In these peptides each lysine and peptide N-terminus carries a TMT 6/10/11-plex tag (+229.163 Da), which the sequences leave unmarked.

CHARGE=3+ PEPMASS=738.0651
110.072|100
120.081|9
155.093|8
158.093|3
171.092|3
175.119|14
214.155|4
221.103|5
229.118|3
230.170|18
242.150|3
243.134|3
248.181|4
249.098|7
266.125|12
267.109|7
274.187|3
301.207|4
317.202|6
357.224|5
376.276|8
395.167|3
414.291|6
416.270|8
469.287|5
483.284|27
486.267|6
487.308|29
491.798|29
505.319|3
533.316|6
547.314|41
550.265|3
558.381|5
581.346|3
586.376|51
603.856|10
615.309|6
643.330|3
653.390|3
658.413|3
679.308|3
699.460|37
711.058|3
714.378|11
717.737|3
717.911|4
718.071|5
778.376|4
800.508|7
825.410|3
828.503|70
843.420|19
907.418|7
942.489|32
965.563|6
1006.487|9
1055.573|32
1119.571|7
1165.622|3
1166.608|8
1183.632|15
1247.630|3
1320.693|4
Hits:
  SVAVLEHQLVEVEEM[Oxidation]VR [very strong, 99%]
Modified residues: oxidation on M15
Formula: C93[13C]4H163N24[15N]O31S
Calculated monoisotopic mass: 2211.1772 Da
Error: -1.7 ppm
Bond coverage: 15 of 16
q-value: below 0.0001
Species: Equus caballus
Order taken from the database: E14-M15
Peak identities:
110.072	H immonium
158.093	y1-NH3
175.119	y1
214.155	int QL-CO
229.118	int VE
230.170	tag ion
242.150	int QL
243.134	int LE
249.098	int EH-H2O
266.125	int HQ
267.109	int EH
274.187	y2
317.202	b1
357.224	y3-CH4SO
395.167	int EHQ
416.270	b2
483.284	b7++
486.267	y4-CH4SO
487.308	b3
547.314	b8++
550.265	y4
558.381	a4
586.376	b4
603.856	b9++
615.309	y10-H2O++
653.390	b10++
679.308	y5
699.460	b5
714.378	y6-CH4SO
717.911	b11++
778.376	y6
800.508	a6
828.503	b6
843.420	y7-CH4SO
907.418	y7
942.489	y8-CH4SO
965.563	b7
1006.487	y8
1055.573	y9-CH4SO
1119.571	y9
1183.632	y10-CH4SO
1247.630	y10
1320.693	y11-CH4SO

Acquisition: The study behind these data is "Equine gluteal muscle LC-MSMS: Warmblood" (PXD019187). Species: Equus caballus. Recorded for this sample: strain: Warmblood; material: gluteus medius muscle; mixed groups: myofibrillar myopathy and control horses in one TMT10 set; extract: RIPA buffer protein extract, tryptic peptides. Digestion was done with trypsin. Acquired on Q Exactive HF.